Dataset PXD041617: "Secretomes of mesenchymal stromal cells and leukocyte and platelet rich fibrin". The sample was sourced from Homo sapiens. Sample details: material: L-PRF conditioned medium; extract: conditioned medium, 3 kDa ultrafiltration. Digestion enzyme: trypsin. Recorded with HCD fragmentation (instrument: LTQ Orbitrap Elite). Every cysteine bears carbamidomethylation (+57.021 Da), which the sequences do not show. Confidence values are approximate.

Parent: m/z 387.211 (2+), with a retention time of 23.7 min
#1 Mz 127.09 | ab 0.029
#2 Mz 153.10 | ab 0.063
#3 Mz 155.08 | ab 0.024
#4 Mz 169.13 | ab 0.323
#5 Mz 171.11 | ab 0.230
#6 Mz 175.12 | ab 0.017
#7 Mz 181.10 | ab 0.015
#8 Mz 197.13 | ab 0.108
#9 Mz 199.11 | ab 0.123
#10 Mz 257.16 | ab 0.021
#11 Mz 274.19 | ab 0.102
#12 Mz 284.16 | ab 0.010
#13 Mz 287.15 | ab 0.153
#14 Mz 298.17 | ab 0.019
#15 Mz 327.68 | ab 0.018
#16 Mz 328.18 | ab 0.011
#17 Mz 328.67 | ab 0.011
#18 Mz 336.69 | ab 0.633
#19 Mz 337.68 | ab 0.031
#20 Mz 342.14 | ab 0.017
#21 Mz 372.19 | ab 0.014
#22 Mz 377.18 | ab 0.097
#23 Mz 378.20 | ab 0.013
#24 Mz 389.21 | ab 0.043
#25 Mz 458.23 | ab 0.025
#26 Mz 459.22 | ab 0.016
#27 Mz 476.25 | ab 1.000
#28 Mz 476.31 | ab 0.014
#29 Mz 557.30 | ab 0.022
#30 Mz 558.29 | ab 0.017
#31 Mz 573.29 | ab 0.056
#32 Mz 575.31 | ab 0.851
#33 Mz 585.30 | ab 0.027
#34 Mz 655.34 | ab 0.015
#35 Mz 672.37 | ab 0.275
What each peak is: 274.19: y2 +RV, 389.21: y3 +D, 476.25: y4 +S, 575.31: y5 +V, 672.37: y6 +P, 336.69: y6²⁺, 199.11: b2 +TP, 298.17: b3 +V, 328.67: b6²⁺ +SDR, 257.16: y2-NH3, 372.19: y3-NH3, 458.23: y4-H2O, 459.22: y4-NH3, 557.30: y5-H2O, 655.34: y6-NH3, 327.68: y6-H2O²⁺, 181.10: b2-H2O, 171.11: a2, 378.20: p-H2O²⁺, 169.13: internal PV-CO, 197.13: internal PV, 284.16: internal PVS
Top candidate: TPVSDRV (99%)
Mods: none
Calculated monoisotopic mass: 772.4079 Da
Bonds covered: 6 of 6
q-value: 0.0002
Protein match: Albumin (ALB, P02768)
Precursor neutral mass: 772.407 Da
Order not fixed by the main ion series: none